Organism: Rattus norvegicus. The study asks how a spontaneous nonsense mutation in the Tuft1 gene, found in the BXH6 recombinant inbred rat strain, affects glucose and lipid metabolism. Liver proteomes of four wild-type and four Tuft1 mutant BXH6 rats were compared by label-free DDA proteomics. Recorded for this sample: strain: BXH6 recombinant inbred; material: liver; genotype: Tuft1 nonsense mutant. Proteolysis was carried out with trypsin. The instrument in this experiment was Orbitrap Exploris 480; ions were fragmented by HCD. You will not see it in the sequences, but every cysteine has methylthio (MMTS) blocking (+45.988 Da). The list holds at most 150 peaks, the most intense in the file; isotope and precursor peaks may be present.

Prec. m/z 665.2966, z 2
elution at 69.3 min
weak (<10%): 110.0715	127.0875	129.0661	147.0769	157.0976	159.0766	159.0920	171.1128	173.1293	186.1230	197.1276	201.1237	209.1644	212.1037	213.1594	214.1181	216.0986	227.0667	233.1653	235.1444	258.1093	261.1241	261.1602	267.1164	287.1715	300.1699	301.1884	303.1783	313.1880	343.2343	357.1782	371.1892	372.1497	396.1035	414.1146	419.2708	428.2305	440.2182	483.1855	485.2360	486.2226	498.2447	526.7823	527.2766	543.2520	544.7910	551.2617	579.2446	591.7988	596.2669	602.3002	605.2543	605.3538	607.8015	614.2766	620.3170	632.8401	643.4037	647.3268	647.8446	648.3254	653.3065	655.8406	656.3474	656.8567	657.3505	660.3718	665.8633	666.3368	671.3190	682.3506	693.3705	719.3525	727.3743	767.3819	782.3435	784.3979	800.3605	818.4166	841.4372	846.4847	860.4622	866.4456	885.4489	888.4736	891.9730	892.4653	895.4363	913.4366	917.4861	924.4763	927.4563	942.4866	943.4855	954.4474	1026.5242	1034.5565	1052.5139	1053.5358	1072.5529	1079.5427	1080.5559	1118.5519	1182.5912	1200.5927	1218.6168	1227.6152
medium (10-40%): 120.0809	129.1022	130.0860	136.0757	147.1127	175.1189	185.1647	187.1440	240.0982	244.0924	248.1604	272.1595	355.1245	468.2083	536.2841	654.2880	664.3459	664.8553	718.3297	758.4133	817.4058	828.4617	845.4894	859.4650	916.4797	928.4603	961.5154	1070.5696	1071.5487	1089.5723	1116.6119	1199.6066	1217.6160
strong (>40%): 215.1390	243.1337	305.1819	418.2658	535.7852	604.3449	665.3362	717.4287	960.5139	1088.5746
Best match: CTYVVLDEADR
Assignment confidence: high
Molecular formula: C55H88N14O20S2
Calculated mass: 1328.5741 Da
Cleavages seen: 6 of 10
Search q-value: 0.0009
From protein: Probable ATP-dependent RNA helicase DDX23 (Ddx23, A6KC96)
Position in protein: 542-552
Observed mass: 1328.579 Da
Order taken from the database: C1-T2, D7-D10
Labelled peaks:
175.1189	y1
605.2543	y5
718.3297	y6
817.4058	y7
916.4797	y8
1079.5427	y9
414.1146	b3
396.1035	b3-H2O
136.0757	imm(Y)
818.4166	y7 isotope
917.4861	y8 isotope